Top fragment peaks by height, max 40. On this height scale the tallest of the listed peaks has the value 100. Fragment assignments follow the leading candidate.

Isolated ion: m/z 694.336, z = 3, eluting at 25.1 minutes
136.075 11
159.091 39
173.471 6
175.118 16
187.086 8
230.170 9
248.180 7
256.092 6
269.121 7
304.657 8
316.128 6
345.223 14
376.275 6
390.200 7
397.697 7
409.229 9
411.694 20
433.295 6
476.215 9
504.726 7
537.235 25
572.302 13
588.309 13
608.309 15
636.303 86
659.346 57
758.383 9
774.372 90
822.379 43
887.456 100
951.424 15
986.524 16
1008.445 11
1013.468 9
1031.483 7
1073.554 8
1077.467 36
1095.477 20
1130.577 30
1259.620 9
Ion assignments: 175.118 (y1); 345.223 (y3); 588.309 (y5); 659.346 (y6); 774.372 (y7); 887.456 (y8); 986.524 (y9); 1073.554 (y10); 1130.577 (y11); 1259.620 (y12); 390.200 (b1); 537.235 (b2); 636.303 (b3); 822.379 (b4); 951.424 (b5); 1008.445 (b6); 1095.477 (b7); 572.302 (b3-CH4SO); 758.383 (b4-CH4SO); 1031.483 (b7-CH4SO); 1077.467 (b7-H2O); 608.309 (a3); 316.128 (int(WE)); 159.091 (immonium W); 230.170 (tag ion)
Best hit: [TMT6plex]-C[Carbamidomethyl]M[Oxidation]VWEGSVLDANEGIR
Estimated confidence: 99%
PTMs: a TMT 6/10/11-plex tag on the N-terminus, carbamidomethylation on C1 and oxidation on M2; Backbone bonds with an ion: 13 of 15; Organism: Chaetomium thermophilum; Precursor neutral mass: 2079.986 Da

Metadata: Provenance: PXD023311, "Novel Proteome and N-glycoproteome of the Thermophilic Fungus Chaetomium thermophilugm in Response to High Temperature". The specimen is from Thermochaetoides thermophila. Sample details: strain: CGMCC 3.17990; material: mycelium; medium: CCM medium; time: 3 days growth; temperature: 30, 50 and 55 °C mixed in one TMT set; fraction: 11. Digestion protease: trypsin. MS2 spectra: HCD, acquired on Q Exactive Plus.